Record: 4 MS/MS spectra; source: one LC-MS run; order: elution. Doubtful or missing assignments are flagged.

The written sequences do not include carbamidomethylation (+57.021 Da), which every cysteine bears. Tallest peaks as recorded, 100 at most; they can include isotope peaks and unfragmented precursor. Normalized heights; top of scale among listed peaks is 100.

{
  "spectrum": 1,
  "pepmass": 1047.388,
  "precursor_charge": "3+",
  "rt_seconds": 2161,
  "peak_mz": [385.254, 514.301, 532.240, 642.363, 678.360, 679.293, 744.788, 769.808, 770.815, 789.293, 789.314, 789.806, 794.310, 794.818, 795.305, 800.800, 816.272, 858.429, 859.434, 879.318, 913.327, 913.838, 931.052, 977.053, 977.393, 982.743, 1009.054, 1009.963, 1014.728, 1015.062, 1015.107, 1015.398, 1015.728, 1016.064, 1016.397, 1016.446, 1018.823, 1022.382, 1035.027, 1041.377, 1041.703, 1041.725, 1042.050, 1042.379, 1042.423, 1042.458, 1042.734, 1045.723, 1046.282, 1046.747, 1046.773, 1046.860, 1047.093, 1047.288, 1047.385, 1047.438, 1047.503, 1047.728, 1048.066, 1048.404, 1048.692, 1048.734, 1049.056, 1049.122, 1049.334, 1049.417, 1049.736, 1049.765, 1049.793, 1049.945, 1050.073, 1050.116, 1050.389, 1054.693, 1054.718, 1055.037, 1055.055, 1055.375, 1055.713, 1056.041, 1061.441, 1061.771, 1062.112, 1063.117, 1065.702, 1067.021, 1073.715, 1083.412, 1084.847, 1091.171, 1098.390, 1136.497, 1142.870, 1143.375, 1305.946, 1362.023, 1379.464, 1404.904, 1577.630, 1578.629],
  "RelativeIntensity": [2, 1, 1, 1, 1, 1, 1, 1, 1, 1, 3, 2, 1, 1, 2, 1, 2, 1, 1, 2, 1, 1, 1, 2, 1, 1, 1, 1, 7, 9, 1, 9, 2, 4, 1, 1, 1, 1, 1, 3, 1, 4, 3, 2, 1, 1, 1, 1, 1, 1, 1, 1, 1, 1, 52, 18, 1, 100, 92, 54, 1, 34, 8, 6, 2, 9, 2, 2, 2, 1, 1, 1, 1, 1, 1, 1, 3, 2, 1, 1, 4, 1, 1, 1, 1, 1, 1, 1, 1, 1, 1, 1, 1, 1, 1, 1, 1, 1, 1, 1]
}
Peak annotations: [(385.254, "y3"), (514.301, "y4"), (642.363, "y5"), (858.429, "y7"), (679.293, "y12-H3PO4(2+)"), (744.788, "b13-H3PO4(2+)"), (794.310, "b14-H3PO4(2+)"), (913.327, "b16-H3PO4(2+)"), (1014.728, "precursor-H3PO4(3+)"), (1041.377, "precursor-H2O(3+)"), (1041.725, "precursor-NH3(3+)"), (1047.385, "precursor(3+)"), (794.818, "b14-H3PO4(2+) 13C"), (1015.062, "precursor-H3PO4(3+) 13C"), (1015.398, "precursor-H3PO4(3+) 13C2"), (1015.728, "precursor-H3PO4(3+) 13C3"), (1041.703, "precursor-H2O(3+) 13C"), (1047.728, "precursor(3+) 13C"), (1048.066, "precursor(3+) 13C2"), (1048.404, "precursor(3+) 13C3")]
Ranking: {"S[Phospho]QSDLDDQHDYDSVAS[Phospho]DEDTDQEPLR": 0.70, "SQS[Phospho]DLDDQHDYDSVAS[Phospho]DEDTDQEPLR": 0.10, "SQSDLDDQHDYDS[Phospho]VAS[Phospho]DEDTDQEPLR": 0.05}
These differ only in where the modification sits.
Protein: ARF GTPase-activating protein GIT1 (GIT1, Q9Y2X7); Protein's organism: Homo sapiens; Neutral mass: 3139.142 Da

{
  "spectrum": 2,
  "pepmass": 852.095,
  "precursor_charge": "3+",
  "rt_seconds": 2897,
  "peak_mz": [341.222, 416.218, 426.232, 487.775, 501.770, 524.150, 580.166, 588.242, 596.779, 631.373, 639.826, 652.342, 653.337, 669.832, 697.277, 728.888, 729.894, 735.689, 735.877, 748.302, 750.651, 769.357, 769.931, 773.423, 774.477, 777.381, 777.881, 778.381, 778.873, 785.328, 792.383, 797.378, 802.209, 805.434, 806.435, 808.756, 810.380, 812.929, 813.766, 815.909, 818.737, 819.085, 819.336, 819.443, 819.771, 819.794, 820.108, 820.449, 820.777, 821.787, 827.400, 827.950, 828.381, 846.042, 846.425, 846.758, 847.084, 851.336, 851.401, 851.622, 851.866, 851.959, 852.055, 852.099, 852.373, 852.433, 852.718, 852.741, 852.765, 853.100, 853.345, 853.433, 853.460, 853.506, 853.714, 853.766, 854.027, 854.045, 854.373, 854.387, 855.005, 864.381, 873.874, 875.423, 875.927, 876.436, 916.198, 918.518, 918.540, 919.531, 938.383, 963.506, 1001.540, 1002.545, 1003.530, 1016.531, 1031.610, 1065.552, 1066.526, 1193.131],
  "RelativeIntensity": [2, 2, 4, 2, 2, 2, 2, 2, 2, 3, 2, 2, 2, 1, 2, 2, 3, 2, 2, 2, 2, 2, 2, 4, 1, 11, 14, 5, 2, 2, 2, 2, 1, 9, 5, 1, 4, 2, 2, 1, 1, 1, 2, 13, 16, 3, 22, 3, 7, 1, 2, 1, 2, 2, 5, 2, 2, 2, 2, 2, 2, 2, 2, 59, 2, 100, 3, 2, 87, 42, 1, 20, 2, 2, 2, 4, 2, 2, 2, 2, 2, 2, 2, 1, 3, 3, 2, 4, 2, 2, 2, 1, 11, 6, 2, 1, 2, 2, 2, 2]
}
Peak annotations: [(631.373, "y5"), (805.434, "y7"), (918.518, "y8"), (1031.610, "y9"), (777.381, "y14(2+)"), (426.232, "b4"), (773.423, "b7"), (1001.540, "b9"), (875.423, "b16(2+)"), (1193.131, "y22-H3PO4(2+)"), (669.832, "b13-H3PO4(2+)"), (810.380, "b15-NH3(2+)"), (819.443, "precursor-H3PO4(3+)"), (846.425, "precursor-NH3(3+)"), (852.099, "precursor(3+)"), (777.881, "y14(2+) 13C"), (778.381, "y14(2+) 13C2"), (806.435, "y7 13C"), (819.771, "precursor-H3PO4(3+) 13C"), (820.108, "precursor-H3PO4(3+) 13C2"), (820.449, "precursor-H3PO4(3+) 13C3"), (846.758, "precursor-NH3(3+) 13C"), (852.433, "precursor(3+) 13C"), (852.765, "precursor(3+) 13C2"), (853.100, "precursor(3+) 13C3"), (875.927, "b16(2+) 13C"), (876.436, "b16(2+) 13C2"), (1002.545, "b9 13C")]
Ranking: {"APEKPLHEVPS[Phospho]GNSLLSSETILR": 0.55, "APEKPLHEVPSGNS[Phospho]LLSSETILR": 0.35}
These differ only in where the modification sits.
Protein: SH3 domain-containing kinase-binding protein 1 (SH3KBP1, Q96B97); Protein's organism: Homo sapiens; Neutral mass: 2553.263 Da

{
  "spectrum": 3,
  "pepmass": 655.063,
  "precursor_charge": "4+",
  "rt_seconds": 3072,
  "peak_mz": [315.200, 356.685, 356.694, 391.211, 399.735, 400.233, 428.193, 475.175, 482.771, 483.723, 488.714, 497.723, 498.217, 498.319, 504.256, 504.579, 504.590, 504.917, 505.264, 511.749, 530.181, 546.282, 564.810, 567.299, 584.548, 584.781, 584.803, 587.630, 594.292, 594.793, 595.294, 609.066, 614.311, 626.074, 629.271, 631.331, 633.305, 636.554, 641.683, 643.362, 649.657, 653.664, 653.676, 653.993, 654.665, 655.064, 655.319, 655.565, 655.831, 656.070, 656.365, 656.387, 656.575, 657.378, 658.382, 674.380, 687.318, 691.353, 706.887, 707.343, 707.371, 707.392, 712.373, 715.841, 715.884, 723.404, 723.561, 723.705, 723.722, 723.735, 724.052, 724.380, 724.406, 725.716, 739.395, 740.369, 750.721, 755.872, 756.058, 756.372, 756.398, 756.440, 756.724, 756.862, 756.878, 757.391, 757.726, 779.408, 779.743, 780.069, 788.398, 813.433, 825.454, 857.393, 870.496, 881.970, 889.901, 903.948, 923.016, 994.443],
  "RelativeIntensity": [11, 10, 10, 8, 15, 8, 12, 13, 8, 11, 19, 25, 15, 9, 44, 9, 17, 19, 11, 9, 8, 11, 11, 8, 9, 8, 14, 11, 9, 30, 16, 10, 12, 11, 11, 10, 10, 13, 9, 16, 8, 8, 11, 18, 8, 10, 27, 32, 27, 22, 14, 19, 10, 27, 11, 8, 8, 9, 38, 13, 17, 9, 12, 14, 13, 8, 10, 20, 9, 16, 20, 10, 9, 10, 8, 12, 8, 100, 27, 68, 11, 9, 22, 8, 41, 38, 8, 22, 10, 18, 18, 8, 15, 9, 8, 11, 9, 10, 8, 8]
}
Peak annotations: [(315.200, "y3"), (594.292, "y10(2+)"), (707.343, "y12(2+)"), (755.872, "y13(2+)"), (504.256, "y13(3+)"), (587.630, "y15(3+)"), (691.353, "y18(3+)"), (723.722, "y19(3+)"), (756.058, "y20(3+)"), (567.299, "y20(4+)"), (857.393, "b8"), (994.443, "b9"), (497.723, "b9(2+)"), (715.841, "b13(2+)"), (739.395, "y7-H3PO4"), (706.887, "y13-H3PO4(2+)"), (488.714, "b9-H2O(2+)"), (655.064, "precursor(4+)"), (504.590, "y13(3+) 13C"), (655.319, "precursor(4+) 13C"), (655.565, "precursor(4+) 13C2"), (707.392, "y13-H3PO4(2+) 13C"), (724.052, "y19(3+) 13C"), (724.380, "y19(3+) 13C2"), (756.372, "y13(2+) 13C"), (756.398, "y20(3+) 13C")]
Ranking: {"S[Phospho]PSPPLPTHIPPEPPRT[Phospho]PPFPAK": 0.45, "SPS[Phospho]PPLPTHIPPEPPRT[Phospho]PPFPAK": 0.40}
These differ only in where the modification sits.
Protein: Phosphatase and actin regulator 4 (PHACTR4, Q8IZ21); Protein's organism: Homo sapiens; Neutral mass: 2616.223 Da

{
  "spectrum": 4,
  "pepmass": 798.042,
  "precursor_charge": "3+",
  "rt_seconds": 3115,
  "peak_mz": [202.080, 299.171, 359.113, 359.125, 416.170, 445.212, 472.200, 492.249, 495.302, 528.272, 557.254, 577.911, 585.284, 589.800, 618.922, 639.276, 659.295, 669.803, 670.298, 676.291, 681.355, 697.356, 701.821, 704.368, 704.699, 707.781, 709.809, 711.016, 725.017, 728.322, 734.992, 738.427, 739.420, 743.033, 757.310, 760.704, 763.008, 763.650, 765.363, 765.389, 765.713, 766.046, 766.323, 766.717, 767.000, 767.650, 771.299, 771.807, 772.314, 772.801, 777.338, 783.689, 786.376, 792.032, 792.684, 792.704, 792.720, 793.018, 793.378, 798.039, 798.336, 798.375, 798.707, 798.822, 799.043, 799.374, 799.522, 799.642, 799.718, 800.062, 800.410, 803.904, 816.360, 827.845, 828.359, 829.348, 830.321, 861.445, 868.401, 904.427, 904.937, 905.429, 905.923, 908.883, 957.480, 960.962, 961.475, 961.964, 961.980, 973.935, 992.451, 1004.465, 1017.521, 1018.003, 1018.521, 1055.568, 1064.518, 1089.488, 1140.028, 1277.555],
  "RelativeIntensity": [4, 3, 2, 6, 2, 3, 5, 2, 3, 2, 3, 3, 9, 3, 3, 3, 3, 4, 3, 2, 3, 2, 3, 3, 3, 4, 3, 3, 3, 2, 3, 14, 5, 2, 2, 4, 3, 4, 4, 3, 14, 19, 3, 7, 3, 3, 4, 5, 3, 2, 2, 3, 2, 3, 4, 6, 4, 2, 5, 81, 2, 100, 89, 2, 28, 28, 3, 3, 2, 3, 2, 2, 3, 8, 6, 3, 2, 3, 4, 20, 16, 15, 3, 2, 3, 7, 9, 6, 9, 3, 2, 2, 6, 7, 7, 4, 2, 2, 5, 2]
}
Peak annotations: [(957.480, "y9"), (904.427, "y16(2+)"), (960.962, "y17(2+)"), (1017.521, "y18(2+)"), (359.125, "b3"), (472.200, "b4"), (585.284, "b5"), (669.803, "b11(2+)"), (709.809, "b12-NH3(2+)"), (992.451, "b18-H2O(2+)"), (202.080, "a2"), (765.389, "precursor-H3PO4(3+)"), (792.032, "precursor-H2O(3+)")]
Ranking: {"NDELLSDLTRT[Phospho]PPPPSSTFPK": 0.25, "NDELLSDLTRTPPPPSS[Phospho]TFPK": 0.25, "NDELLSDLTRTPPPPSST[Phospho]FPK": 0.15, "NDELLSDLTRTPPPPS[Phospho]STFPK": 0.15}
These differ only in where the modification sits.
Protein: Pleckstrin homology-like domain family B member 2 (PHLDB2, Q86SQ0); Protein's organism: Homo sapiens; Neutral mass: 2391.104 Da

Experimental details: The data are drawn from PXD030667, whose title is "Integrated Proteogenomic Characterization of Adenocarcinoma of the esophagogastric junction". The biological source of the sample is Homo sapiens. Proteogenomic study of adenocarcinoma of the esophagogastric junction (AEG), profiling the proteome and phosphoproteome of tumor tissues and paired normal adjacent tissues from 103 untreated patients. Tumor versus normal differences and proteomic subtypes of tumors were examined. For digestion, trypsin was used. The instrument used was autoflex.